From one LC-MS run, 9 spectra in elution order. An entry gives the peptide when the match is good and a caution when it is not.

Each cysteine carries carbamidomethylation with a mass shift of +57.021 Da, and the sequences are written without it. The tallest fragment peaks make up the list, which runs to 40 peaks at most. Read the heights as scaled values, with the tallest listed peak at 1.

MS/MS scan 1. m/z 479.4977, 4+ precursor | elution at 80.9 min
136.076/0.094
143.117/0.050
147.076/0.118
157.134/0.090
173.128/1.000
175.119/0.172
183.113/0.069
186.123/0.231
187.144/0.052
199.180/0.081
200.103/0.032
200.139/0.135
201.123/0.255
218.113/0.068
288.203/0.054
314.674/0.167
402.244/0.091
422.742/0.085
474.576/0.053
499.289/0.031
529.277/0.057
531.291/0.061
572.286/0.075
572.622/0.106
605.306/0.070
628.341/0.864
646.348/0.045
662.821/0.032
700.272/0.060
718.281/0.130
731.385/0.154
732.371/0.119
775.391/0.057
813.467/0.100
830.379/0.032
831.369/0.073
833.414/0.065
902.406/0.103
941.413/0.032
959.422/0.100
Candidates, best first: no reliable match

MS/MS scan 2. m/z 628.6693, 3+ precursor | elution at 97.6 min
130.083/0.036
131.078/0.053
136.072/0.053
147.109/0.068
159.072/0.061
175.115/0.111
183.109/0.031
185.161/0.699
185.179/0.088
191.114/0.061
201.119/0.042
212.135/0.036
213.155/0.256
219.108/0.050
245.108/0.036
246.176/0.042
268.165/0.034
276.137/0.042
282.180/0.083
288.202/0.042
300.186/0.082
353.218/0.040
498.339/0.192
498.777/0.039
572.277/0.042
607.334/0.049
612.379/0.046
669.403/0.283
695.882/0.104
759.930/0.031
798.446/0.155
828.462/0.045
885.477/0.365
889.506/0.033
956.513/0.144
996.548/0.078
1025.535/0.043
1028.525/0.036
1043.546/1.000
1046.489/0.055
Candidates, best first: no peptide assigned

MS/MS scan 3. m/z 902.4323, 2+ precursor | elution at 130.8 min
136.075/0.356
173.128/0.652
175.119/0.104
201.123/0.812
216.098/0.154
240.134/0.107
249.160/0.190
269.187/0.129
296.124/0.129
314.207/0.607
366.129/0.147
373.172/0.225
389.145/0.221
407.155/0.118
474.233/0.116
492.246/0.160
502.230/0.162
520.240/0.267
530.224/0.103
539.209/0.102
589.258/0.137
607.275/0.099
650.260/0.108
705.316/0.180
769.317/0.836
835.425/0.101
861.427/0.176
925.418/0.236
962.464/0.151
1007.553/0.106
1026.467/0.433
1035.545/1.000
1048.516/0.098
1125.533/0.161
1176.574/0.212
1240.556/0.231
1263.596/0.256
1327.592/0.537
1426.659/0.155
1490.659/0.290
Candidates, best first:
1) SLLYSDITRPGGNM(ox)YT: 0.90
Formula: C78H122N20O27S | Precursor error: -0.5 ppm | Explained intensity: 41% | Bonds covered: 5 of 15 | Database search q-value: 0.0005 | Specificity: one end was not made by the enzyme
Peak annotations: [(136.075, "imm Y"), (173.128, "a2"), (201.123, "b2"), (314.207, "b3"), (366.129, "int. YSD"), (1125.533, "y10"), (1240.556, "y11"), (1263.596, "y12-CH4SO"), (1327.592, "y12"), (1426.659, "y13-CH4SO"), (1490.659, "y13")]

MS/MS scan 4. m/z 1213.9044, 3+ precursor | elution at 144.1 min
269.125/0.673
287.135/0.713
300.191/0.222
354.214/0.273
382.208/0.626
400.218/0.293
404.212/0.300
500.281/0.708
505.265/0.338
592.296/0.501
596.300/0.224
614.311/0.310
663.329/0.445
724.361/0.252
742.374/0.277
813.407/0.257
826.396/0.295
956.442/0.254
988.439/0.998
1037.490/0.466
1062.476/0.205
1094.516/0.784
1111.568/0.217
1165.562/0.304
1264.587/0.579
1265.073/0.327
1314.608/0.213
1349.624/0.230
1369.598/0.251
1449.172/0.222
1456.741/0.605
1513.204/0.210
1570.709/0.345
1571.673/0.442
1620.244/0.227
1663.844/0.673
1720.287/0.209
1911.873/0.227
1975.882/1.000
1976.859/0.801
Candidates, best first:
1) SQSLVDGAAQAVYNKFPYTTQM(ox)QGPNYASTAEGK picked at isotope +1: 0.20
2) SQSLVDGAAQAVYN(deam)KFPYTTQM(ox)QGPNYASTAEGK: 0.20
3) SQ(deam)SLVDGAAQAVYNKFPYTTQM(ox)QGPNYASTAEGK: 0.10
4) SQSLVDGAAQ(deam)AVYNKFPYTTQM(ox)QGPNYASTAEGK: 0.05
5) anything else: 0.45
Peak annotations, taking the likeliest candidate: [(269.125, "int. GPN"), (300.191, "int. SLV"), (404.212, "y4"), (505.265, "y5"), (592.296, "y6"), (663.329, "y7"), (826.396, "y8"), (1037.490, "y10"), (1094.516, "y11"), (1264.587, "b23-NH3^2"), (1369.598, "y13")]

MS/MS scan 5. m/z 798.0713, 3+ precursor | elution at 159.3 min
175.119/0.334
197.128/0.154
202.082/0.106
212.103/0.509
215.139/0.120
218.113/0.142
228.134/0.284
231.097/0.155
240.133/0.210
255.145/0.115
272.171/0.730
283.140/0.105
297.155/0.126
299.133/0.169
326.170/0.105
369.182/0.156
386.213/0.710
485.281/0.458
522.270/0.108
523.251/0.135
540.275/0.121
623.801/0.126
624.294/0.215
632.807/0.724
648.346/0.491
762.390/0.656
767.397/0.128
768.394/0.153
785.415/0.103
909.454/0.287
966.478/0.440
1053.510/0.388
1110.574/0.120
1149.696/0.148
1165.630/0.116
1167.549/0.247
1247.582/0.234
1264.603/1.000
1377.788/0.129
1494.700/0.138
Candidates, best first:
1) GSINSVGGIITEPNSGFNYVNPR: 0.99
Formula: C104H162N30O35 | Precursor error: +4.3 ppm | Explained intensity: 88% | Bonds covered: 13 of 22 | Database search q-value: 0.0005 | Specificity: one end was not made by the enzyme
Peak annotations: [(175.119, "y1"), (197.128, "int. IT-H2O"), (202.082, "int. NS"), (212.103, "int. PN"), (215.139, "int. IT"), (228.134, "int. IN"), (231.097, "int. TE"), (240.133, "b3-H2O"), (255.145, "y2-NH3"), (272.171, "y2"), (299.133, "int. PNS"), (386.213, "y3"), (485.281, "y4"), (540.275, "b6-H2O"), (623.801, "y11-H2O^2"), (624.294, "y11-NH3^2"), (632.807, "y11^2"), (648.346, "y5"), (762.390, "y6"), (767.397, "b9-H2O"), (768.394, "b9-NH3"), (785.415, "b9"), (909.454, "y7"), (966.478, "y8"), (1053.510, "y9"), (1110.574, "b12-H2O"), (1167.549, "y10"), (1247.582, "y11-NH3"), (1264.603, "y11"), (1494.700, "y13")]

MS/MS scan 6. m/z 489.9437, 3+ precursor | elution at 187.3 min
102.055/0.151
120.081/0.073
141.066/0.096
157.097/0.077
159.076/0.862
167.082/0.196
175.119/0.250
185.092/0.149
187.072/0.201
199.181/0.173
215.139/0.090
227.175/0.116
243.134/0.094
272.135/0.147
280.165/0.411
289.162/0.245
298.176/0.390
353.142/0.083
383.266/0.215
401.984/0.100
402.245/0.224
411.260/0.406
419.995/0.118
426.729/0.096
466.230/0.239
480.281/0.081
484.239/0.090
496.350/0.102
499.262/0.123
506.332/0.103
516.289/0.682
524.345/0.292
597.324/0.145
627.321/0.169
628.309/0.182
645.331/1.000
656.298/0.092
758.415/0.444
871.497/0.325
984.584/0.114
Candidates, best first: unknown

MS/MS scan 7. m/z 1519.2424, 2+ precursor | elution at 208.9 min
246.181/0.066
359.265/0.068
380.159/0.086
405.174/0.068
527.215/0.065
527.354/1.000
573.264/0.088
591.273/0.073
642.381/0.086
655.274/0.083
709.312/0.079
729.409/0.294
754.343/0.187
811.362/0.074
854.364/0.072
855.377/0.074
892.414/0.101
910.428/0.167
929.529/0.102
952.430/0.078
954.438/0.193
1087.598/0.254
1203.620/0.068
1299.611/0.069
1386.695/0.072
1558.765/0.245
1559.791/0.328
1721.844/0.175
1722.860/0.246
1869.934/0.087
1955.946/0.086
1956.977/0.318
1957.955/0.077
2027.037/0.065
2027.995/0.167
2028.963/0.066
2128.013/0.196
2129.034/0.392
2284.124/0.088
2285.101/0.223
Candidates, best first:
1) YSFEQVGVTASFYGGELD(me)GSSISDPALVK: 0.25
2) YSFEQVGVTASFYGGE(me)LDGSSISDPALVK: 0.10
3) anything else: 0.65
Peak annotations, taking the likeliest candidate: [(246.181, "y2"), (359.265, "y3"), (380.159, "b3-H2O"), (405.174, "int. FEQ"), (527.215, "b4"), (527.354, "y5"), (642.381, "y6"), (655.274, "b5"), (729.409, "y7"), (754.343, "b6"), (811.362, "b7"), (892.414, "b8-H2O"), (910.428, "b8"), (929.529, "y9"), (1299.611, "b12-NH3"), (1558.765, "y16"), (1721.844, "y17"), (1722.860, "y17 13C"), (1955.946, "y19"), (2128.013, "y21"), (2129.034, "y21 13C"), (2284.124, "y23")]

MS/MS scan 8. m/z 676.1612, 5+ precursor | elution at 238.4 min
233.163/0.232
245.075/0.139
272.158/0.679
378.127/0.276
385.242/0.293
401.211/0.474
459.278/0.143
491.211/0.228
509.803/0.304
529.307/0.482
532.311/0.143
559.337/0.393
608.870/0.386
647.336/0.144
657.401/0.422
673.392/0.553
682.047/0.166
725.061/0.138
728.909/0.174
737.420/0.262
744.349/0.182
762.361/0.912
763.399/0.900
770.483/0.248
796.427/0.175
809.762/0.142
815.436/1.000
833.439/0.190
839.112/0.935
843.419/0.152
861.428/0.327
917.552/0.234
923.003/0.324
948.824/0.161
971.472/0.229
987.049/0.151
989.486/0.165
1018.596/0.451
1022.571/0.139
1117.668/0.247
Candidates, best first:
1) TGVLFDDVAGVEEAKEELQEVVTFLKKPER picked at isotope +1: 0.90
Formula: C151H243N37O50 | Explained intensity: 47% | Bonds covered: 14 of 29 | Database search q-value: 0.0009
Peak annotations: [(378.127, "int. FDD"), (401.211, "y3"), (459.278, "y7^2"), (491.211, "int. LFDD"), (509.803, "y8^2"), (529.307, "y4"), (559.337, "y9^2"), (608.870, "y10^2"), (657.401, "y5"), (673.392, "y11^2"), (682.047, "y17^3"), (725.061, "y18^3"), (728.909, "y12-NH3^2"), (737.420, "y12^2"), (770.483, "y6"), (917.552, "y7"), (923.003, "y15^2"), (987.049, "y16^2"), (1018.596, "y8"), (1022.571, "y17^2"), (1117.668, "y9")]

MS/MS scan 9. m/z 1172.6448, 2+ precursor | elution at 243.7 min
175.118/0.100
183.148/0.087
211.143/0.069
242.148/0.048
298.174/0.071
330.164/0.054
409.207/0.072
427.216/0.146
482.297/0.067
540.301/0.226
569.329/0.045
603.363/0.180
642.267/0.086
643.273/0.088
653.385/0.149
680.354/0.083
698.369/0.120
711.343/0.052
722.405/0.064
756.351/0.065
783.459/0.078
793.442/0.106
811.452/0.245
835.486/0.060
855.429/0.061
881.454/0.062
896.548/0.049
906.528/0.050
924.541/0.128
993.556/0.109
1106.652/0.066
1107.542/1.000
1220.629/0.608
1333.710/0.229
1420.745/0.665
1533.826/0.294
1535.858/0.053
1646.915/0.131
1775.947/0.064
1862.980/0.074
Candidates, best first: unknown

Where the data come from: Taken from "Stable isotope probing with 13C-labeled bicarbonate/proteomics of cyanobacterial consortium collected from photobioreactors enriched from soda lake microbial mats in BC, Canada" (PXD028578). Sampled organism(s): Phormidium sp. OSCR. Recorded for this sample: material: cell pellet; treatment: 13C-bicarbonate (2% 13C); setting: stirred photobioreactor, 16:8 h light:dark. Cleavage enzyme: trypsin. MS instrument: Q Exactive | fragmentation: HCD.